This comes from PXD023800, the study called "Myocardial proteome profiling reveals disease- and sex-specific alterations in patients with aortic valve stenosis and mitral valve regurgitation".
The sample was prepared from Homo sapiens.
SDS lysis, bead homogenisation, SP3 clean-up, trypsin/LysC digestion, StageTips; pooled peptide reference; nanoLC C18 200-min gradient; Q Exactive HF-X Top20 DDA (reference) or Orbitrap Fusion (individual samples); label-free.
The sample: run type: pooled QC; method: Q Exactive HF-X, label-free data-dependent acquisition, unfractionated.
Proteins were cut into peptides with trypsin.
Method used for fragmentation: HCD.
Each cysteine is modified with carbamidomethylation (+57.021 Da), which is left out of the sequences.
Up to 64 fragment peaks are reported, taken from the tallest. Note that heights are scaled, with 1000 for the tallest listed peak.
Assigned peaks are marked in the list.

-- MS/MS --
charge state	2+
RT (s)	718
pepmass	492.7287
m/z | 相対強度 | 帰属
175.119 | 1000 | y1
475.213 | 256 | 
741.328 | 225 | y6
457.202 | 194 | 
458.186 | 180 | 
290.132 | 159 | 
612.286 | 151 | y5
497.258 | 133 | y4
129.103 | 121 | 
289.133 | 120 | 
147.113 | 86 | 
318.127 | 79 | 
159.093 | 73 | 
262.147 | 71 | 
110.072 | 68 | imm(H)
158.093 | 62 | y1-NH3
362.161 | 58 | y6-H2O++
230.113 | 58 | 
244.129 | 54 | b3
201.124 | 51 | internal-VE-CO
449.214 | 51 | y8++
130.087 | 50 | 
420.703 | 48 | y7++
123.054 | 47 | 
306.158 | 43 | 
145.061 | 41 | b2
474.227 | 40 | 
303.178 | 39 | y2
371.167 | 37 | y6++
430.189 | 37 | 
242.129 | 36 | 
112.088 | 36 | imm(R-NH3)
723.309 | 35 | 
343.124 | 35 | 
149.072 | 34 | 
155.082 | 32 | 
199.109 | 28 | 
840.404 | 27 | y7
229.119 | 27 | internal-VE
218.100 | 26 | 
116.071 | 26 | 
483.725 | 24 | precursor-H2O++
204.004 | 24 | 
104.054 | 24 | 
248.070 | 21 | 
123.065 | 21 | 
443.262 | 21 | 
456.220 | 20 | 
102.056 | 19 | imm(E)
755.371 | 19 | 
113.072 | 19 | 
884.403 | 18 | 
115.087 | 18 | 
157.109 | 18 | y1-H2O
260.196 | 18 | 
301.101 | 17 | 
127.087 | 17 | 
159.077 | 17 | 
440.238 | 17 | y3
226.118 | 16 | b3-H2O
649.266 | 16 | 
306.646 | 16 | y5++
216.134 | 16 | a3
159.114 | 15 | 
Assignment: SGVEDGHQR
Confidence: confident
PTMs: none
Chemical formula: C38H61N15O16
Precursor error: +0.8 ppm
Bond coverage: 8 of 8
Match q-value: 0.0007
Organism: Homo sapiens
Specificity: one end was not made by the enzyme
Stretches of unproven order: none